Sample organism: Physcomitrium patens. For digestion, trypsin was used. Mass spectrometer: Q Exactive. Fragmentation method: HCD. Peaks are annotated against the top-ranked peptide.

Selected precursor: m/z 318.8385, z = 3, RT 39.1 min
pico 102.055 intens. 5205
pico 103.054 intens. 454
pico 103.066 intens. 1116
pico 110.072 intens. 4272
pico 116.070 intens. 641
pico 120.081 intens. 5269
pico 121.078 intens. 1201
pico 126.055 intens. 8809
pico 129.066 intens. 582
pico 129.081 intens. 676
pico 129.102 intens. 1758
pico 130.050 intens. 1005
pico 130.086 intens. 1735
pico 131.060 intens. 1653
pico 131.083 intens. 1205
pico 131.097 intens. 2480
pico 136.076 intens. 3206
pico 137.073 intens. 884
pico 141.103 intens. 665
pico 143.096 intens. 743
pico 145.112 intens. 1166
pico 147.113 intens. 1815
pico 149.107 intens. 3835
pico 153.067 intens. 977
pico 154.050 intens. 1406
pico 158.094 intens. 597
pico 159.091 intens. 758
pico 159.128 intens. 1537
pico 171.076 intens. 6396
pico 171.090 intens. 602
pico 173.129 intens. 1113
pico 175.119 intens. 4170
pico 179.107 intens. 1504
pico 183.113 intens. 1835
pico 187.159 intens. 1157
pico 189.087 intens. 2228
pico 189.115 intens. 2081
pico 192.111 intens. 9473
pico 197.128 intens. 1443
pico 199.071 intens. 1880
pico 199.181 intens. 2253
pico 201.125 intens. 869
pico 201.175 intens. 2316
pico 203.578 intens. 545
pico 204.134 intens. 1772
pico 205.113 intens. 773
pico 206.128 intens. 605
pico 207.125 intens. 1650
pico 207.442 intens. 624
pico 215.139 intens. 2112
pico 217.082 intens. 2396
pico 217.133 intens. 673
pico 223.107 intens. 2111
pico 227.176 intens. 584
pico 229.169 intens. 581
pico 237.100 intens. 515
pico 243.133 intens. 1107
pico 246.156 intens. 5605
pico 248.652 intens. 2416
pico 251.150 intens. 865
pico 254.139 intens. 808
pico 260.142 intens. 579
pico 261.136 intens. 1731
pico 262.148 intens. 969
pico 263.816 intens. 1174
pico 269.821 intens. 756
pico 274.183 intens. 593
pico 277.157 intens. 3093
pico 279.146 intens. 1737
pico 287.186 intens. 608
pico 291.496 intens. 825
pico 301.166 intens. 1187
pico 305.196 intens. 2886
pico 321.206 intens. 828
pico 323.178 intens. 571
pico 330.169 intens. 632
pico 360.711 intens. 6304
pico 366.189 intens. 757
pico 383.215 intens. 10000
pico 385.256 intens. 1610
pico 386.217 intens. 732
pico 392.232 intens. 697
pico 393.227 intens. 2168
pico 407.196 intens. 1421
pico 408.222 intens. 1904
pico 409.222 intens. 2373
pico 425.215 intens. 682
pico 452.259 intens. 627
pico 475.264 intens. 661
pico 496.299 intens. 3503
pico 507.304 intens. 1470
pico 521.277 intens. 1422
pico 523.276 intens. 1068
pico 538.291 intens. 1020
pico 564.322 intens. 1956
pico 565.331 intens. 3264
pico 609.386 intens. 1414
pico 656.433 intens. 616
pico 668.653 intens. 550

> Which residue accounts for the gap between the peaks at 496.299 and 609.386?
The spacing comes out at 113.087. That corresponds to leucine or isoleucine (L/I), residue mass 113.084.

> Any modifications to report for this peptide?
Nope.

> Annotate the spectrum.
- 175.119: y(1) +R
- 246.156: y(2) +A
- 383.215: y(3) +H
- 192.111: y(3)^2
- 496.299: y(4) +I
- 248.652: y(4)^2
- 609.386: y(5) +L
- 305.196: y(5)^2
- 217.082: b(2) +ES
- 158.094: y(1)-17
- 366.189: y(3)-17
- 360.711: y(6)-18^2
- 199.071: b(2)-18
- 102.055: a(1)
- 189.087: a(2)
- 330.169: SEL internal
- 110.072: imm(H)

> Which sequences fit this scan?
ESELIHAR [99%]

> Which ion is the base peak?
m/z 383.215, ion y(3), the last 3 residues (HAR), charge 1+.